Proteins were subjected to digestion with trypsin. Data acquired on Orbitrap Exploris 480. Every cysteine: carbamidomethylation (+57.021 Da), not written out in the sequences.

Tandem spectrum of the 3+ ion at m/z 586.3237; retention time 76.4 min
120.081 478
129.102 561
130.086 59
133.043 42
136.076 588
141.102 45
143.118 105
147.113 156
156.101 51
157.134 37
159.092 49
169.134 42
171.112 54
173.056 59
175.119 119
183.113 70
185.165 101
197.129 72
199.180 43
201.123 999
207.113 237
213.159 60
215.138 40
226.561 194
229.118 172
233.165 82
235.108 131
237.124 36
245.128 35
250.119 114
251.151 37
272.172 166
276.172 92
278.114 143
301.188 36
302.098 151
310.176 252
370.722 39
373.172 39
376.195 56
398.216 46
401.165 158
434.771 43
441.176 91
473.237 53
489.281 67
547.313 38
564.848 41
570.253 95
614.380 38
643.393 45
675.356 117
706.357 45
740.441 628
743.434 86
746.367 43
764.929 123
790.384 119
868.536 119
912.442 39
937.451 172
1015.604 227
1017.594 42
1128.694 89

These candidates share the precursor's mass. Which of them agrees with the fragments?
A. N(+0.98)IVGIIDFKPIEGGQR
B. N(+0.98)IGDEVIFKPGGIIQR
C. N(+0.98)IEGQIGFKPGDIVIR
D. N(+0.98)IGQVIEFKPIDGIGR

The answer is B. In terms of matched b and y ions, the counts are 3 for A, 13 for B, 3 for C and 3 for D.

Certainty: 95%
Fragment ions: 201.123: a2 | 740.441: y7 | 120.081: Imm-F | 1015.604: y9 | 229.118: b2 | 401.165: b4 | 302.098: int GDE | 764.929: y14 2+ | 868.536: y8 | 175.119: y1 | 1128.694: y10 | 643.393: y6 | 434.771: y8 2+ | 564.848: y10 2+ | 373.172: a4 | 370.722: y7 2+ | 614.380: y11 2+